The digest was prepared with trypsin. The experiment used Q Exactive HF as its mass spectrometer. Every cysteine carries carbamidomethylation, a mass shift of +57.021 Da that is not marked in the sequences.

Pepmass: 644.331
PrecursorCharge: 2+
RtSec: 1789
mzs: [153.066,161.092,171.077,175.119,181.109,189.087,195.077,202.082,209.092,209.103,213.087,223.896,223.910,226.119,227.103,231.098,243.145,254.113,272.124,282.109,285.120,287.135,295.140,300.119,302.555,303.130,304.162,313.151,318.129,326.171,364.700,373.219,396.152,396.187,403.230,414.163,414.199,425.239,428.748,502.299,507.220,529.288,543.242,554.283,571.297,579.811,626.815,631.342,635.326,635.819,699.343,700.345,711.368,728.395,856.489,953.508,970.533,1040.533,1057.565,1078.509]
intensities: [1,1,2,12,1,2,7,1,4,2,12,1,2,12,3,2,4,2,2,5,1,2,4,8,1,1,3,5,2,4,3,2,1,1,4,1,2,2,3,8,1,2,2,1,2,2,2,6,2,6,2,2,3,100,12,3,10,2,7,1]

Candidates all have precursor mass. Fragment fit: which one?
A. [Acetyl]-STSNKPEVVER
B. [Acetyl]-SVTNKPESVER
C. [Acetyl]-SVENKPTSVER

Answer A: [Acetyl]-STSNKPEVVER. Series b and y, matched ions: 15 for A, 4 for B and 4 for C.

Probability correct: 99%
Labelled peaks: internal-TS-CO (161.092); internal-TS-H2O (171.077); y1+ (175.119); internal-TS (189.087); internal-SN (202.082); internal-PE-H2O (209.092); b2-H2O+ (213.087); internal-PE (227.103); b2+ (231.098); internal-NK (243.145); b5-NH3++ (272.124); internal-TSN-H2O (285.120); y2-NH3+ (287.135); b3-H2O+ (300.119); internal-TSN (303.130); y2+ (304.162); b3+ (318.129); internal-PEV (326.171); y6++ (364.700); y3+ (403.230); b4-H2O+ (414.163); internal-PEVV (425.239); y7++ (428.748); y4+ (502.299); y9++ (529.288); b5-NH3+ (543.242); internal-PEVVE (554.283); y10-NH3++ (571.297); y10++ (579.811); y5+ (631.342); prec-H2O++ (635.326); prec-NH3++ (635.819); y6-NH3+ (711.368); y6+ (728.395); y7+ (856.489); y8-NH3+ (953.508); y8+ (970.533); y9-NH3+ (1040.533); y9+ (1057.565)